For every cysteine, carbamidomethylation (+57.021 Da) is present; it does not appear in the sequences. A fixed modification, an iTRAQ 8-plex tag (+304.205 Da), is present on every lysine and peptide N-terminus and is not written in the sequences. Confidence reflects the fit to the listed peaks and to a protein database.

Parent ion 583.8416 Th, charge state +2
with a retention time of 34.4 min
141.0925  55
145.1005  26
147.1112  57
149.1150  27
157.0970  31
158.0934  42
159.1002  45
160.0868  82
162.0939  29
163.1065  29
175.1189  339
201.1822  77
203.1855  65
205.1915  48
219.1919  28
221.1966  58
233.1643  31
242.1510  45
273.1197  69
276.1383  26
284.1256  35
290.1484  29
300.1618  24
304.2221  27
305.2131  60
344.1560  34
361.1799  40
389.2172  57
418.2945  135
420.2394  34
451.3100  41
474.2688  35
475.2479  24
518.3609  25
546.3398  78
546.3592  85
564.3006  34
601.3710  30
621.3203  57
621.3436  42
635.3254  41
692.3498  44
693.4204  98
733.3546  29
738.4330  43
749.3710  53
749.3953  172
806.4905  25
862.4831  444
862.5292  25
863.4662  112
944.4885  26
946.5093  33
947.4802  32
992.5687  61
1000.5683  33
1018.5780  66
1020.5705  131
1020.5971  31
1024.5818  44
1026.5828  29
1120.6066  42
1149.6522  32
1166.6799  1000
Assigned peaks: 175.1189 y(1); 290.1484 y(2); 361.1799 y(3); 474.2688 y(4); 621.3436 y(5); 749.3953 y(6); 418.2945 b(1); 546.3592 b(2); 693.4204 b(3); 992.5687 b(6); 158.0934 y(1)-17; 273.1197 y(2)-17; 344.1560 y(3)-17; 518.3609 a(2); 1166.6799 prec; 389.2172 int QFI; 305.2131 cleaved tag
Matches:
1) LQFIADR (confidence 99%)
PTMs: only the fixed ones | Matched intensity: 49% | Bonds covered: 6 of 6 | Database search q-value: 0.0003 | Protein: COP9 signalosome complex subunit 1 (Gps1, Q99LD4) | Neutral mass: 1165.669 Da

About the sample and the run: Taxon: Mus musculus. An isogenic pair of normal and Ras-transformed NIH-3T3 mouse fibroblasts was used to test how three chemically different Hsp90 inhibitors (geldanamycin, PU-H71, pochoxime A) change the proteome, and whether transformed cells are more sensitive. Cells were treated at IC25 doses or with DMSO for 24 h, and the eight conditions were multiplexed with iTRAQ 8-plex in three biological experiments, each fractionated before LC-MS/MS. Sample conditions: material: cultured fibroblast cells; time: 24 h treatment; medium: DMEM with 10% fetal bovine serum; mixed in run: normal NIH-3T3 and Ras-transformed NIH-3T3 cells treated with vehicle (DMSO), geldanamycin, PU-H71 or pochoxime A. Protease: trypsin. Acquisition was done on TripleTOF 5600.